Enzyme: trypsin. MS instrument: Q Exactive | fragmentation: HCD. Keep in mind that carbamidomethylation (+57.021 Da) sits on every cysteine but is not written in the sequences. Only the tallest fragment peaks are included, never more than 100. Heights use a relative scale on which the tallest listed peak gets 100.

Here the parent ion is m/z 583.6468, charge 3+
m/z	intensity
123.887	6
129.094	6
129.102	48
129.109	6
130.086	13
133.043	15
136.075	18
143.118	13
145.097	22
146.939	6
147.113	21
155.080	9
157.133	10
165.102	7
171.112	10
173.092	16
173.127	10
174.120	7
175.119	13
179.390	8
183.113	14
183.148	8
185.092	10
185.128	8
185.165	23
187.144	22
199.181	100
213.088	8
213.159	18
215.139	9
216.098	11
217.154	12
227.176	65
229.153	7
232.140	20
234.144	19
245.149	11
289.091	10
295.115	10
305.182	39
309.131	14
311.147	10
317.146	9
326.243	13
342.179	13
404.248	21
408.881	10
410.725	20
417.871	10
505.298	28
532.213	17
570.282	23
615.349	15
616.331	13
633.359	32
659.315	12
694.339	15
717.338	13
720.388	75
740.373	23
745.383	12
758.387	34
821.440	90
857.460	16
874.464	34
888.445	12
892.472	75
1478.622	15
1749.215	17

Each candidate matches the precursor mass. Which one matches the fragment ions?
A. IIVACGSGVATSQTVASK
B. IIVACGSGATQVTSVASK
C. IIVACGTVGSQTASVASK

Option A. The counts of b and y ions that match are 13 for A, 7 for B and 6 for C.

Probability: 0.99
Matched peaks:
147.113 y1
234.144 y2
305.182 y3
404.248 y4
505.298 y5
633.359 y6
720.388 y7
821.440 y8
892.472 y9
227.176 b2
326.243 b3
758.387 b8
857.460 b9
129.102 y1-18
130.086 y1-17
615.349 y6-18
616.331 y6-17
874.464 y9-18
740.373 b8-18
199.181 a2
143.118 internal VA-28
145.097 internal AT-28
155.080 internal AT-18
171.112 internal VA
173.092 internal AT
185.165 internal IV-28
213.159 internal IV
216.098 internal SQ
317.146 internal TSQ
133.043 C(cam) immonium